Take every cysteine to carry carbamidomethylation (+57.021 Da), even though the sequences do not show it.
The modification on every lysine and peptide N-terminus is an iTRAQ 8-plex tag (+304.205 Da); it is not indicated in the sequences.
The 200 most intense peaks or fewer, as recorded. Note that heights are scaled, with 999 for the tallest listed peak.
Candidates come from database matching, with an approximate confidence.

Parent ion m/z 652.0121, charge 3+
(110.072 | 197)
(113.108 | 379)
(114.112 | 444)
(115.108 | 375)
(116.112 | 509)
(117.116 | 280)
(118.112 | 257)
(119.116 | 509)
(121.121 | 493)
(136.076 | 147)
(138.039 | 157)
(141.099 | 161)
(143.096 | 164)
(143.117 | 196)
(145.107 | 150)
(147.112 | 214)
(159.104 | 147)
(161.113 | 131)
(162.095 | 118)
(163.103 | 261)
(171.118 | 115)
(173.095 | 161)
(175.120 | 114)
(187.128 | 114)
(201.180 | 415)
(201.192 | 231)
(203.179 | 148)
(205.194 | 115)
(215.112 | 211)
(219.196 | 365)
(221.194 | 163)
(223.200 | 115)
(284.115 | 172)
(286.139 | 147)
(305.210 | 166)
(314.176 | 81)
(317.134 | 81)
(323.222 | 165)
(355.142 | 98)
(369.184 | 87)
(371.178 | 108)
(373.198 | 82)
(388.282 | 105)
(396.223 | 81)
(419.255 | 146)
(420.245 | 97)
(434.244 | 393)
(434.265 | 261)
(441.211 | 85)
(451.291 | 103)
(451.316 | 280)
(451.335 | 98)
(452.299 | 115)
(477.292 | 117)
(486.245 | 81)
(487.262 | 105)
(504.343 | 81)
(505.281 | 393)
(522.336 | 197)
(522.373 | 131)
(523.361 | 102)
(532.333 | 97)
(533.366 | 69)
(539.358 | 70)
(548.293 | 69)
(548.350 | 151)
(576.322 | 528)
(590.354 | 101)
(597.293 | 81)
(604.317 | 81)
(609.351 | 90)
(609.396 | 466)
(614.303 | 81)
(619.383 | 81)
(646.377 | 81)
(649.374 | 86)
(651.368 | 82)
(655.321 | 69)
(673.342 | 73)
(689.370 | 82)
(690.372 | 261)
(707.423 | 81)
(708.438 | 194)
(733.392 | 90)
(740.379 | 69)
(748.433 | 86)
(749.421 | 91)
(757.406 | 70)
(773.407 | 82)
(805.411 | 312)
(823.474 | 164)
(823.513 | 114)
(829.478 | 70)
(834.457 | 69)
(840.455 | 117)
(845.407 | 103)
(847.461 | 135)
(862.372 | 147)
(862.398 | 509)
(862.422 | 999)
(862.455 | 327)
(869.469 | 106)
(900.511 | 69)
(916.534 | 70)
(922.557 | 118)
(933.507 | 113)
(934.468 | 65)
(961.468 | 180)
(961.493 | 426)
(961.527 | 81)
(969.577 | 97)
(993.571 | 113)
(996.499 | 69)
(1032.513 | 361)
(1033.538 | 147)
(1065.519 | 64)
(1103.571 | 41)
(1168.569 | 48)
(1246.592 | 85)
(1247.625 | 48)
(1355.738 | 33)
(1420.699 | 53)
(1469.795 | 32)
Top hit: EAANDGVAVDVSAK 99%
Modified residues: only the fixed ones | Molecular formula: C69[13C]14H140N22[15N]2O29 | Calculated mass: 1953.0628 Da | Precursor mass error: -24.7 ppm | Share of listed intensity explained: 39% | Cleavages seen: 9 of 13 | Protein match: Cytochrome P450 (Ahy_A03g011933, A0A445DS51) | Location: 155-168 | Order not fixed by the main ion series: E1-A3, D10-V11, S12-A13
Explained peaks:
mz,ion
451.316,y1 +K
609.396,y3 +SA
823.474,y5 +DV
922.557,y6 +V
993.571,y7 +A
576.322,b3 +EAA
690.372,b4 +N
805.411,b5 +D
862.422,b6 +G
961.493,b7 +V
1032.513,b8 +A
504.343,y2-H2O
673.342,b4-NH3
845.407,b6-NH3
477.292,a2
286.139,AVD internal
305.210,whole tag
113.108,tag reporter
114.112,tag reporter
115.108,tag reporter
116.112,tag reporter
117.116,tag reporter
118.112,tag reporter
119.116,tag reporter
121.121,tag reporter

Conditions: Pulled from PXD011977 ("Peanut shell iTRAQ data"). Sample from Arachis hypogaea. Conditions of this sample: run type: fraction series; material: shell; extract: high-pH reversed-phase peptide fraction; itraq channels: mixed treatment conditions. Digestion: trypsin. The mass spectrometer was TripleTOF 5600.